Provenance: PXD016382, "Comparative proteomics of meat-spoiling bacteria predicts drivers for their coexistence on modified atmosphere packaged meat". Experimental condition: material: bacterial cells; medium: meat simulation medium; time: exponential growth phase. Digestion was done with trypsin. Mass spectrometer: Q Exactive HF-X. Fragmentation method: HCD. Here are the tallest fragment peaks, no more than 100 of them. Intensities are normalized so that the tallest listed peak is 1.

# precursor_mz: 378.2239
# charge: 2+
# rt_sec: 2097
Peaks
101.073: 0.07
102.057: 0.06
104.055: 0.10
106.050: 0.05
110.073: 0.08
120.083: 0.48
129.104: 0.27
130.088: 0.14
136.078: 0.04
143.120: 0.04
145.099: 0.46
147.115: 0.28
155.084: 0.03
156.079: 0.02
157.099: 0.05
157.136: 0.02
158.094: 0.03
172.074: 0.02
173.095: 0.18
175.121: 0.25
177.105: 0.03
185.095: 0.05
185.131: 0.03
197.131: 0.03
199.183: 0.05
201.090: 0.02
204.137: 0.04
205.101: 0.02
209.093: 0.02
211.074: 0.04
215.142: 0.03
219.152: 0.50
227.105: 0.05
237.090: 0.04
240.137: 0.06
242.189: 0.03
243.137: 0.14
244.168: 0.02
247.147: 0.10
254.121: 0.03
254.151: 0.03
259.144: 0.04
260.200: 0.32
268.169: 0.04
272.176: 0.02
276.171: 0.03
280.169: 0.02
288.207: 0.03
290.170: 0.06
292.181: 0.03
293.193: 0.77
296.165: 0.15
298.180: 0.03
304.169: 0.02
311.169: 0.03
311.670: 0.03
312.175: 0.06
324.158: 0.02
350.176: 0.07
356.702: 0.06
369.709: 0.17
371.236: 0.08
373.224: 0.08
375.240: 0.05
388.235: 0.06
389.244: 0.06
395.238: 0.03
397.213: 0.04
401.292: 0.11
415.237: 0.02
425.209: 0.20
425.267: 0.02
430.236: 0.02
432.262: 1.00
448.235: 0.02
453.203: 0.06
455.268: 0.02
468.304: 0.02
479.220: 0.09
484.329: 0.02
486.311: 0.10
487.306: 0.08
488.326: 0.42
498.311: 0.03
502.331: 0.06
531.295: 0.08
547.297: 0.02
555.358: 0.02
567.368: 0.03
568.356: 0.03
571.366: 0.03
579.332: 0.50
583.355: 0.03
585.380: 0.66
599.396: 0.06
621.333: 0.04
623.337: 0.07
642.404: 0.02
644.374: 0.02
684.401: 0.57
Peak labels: 147.115 y1+, 260.200 y2+, 296.165 b3+, 425.209 b4+, 130.088 y1-NH3+, 555.358 y5-H2O+, 479.220 b5-NH3+, 155.084 a2+, 268.169 a3+, 369.709 prec-NH3++
What it could be:
- (pyro)-QAIEALK, 85%
- something unlisted, 15%
Modified residues: cyclisation to pyroglutamate on the N-terminus; Elemental formula: C34H58N8O11; Share of listed intensity explained: 13%; Cleavages seen: 4 of 6; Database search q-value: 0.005; Precursor neutral mass: 754.433 Da; Residues the ladder does not order: Q1-I3